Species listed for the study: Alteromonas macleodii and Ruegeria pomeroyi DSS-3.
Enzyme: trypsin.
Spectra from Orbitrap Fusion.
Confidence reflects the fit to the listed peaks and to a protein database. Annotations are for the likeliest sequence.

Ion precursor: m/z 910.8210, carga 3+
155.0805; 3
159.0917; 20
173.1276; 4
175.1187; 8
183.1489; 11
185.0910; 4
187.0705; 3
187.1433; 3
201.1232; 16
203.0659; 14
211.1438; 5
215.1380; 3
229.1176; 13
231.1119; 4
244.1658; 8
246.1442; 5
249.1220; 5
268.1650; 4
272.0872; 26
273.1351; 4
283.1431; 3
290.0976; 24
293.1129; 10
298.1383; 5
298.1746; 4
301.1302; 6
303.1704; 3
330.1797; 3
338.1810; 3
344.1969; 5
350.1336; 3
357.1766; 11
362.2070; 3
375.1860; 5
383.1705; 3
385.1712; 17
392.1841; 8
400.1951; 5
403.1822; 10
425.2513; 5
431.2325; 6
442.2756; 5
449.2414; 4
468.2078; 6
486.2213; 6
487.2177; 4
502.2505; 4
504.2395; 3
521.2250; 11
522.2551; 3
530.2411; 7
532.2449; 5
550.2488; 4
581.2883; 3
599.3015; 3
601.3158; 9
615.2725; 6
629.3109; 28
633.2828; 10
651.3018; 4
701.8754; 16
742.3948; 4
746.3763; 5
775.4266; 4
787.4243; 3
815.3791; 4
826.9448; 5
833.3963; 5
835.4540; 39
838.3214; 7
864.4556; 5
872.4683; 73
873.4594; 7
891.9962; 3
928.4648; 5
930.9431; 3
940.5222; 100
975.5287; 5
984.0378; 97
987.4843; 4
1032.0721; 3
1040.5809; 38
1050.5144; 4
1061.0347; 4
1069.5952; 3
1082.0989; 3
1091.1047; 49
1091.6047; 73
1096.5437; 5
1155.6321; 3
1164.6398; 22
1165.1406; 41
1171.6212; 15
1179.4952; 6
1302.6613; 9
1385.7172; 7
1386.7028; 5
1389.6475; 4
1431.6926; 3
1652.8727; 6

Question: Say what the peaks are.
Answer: 175.1187 is y1, 442.2756 is y4, 303.1704 is y5^2+, 864.4556 is y8, 1050.5144 is y10, 701.8754 is y13^2+, 835.4540 is y16^2+, 891.9962 is y17^2+, 940.5222 is y18^2+, 984.0378 is y19^2+, 1040.5809 is y20^2+, 1091.1047 is y21^2+, 1164.6398 is y22^2+, 203.0659 is b2, 290.0976 is b3, 403.1822 is b4, 550.2488 is b5, 651.3018 is b6, 425.2513 is y4-17, 1385.7172 is y13-17, 1652.8727 is y16-17, 826.9448 is y16-17^2+, 975.5287 is y19-17^2+, 1032.0721 is y20-17^2+, 1082.0989 is y21-18^2+, 1155.6321 is y22-18^2+, 272.0872 is b3-18, 385.1712 is b4-18, 532.2449 is b5-18, 633.2828 is b6-18, 746.3763 is b7-18, 833.3963 is b8-18, 375.1860 is a4, 522.2551 is a5, 155.0805 is int. PG, 173.1276 is int. SL-28, 183.1489 is int. PI-28, 185.0910 is int. SP, 187.0705 is int. GE, 187.1433 is int. TL-28, 201.1232 is int. SL, 211.1438 is int. PI, 215.1380 is int. TL, 231.1119 is int. FT-18, 249.1220 is int. FT, 268.1650 is int. IPG, 298.1746 is int. LSP, 344.1969 is int. LFT-18, 362.2070 is int. LFT, 449.2414 is int. SLFT, 1091.6047 is y21^2+ isotope, 1165.1406 is y22^2+ isotope

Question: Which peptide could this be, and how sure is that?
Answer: SDSLFTLSPIPGIPVRGESATYPIGR - 99%